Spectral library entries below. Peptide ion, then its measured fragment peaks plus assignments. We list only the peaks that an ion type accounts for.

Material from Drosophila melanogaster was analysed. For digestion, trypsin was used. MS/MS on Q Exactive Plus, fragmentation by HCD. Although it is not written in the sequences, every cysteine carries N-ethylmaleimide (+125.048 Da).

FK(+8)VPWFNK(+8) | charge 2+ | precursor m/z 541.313
* 120.081 45 "Imm-F"
* 137.117 100 "y1-H2O"
* 155.127 9 "y1"
* 269.170 7 "y2"
* 284.185 43 "b2"
* 365.243 9 "b3-H2O"
* 383.254 41 "b3"
* 416.239 12 "y3"
* 431.209 7 "internal PWF"
* 467.779 6 "y7++"
* 602.319 5 "y4"
* 682.344 4 "y5-NH3"
* 699.371 71 "y5"
* 798.439 32 "y6"
P(correct): 99%

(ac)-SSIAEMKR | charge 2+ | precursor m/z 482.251
* 84.045 9 "Imm-E-H2O"
* 84.082 7 "Imm-K-NH3"
* 86.097 100 "Imm-L/I"
* 102.056 17 "a1"
* 157.134 13 "internal IA-CO"
* 173.129 10 "internal SI-CO"
* 175.119 17 "y1"
* 185.128 9 "internal IA"
* 189.087 16 "a2"
* 199.072 37 "b2-H2O"
* 201.124 5 "internal SI"
* 217.082 27 "b2"
* 272.160 7 "internal SIA"
* 312.156 11 "b3-H2O"
* 317.671 9 "y5++"
* 374.213 12 "y6++"
* 417.729 9 "y7++"
* 434.255 9 "y3"
* 473.245 46 "precursor-H2O++"
* 563.299 19 "y4"
* 634.335 60 "y5"
* 747.419 29 "y6"
P(correct): 85%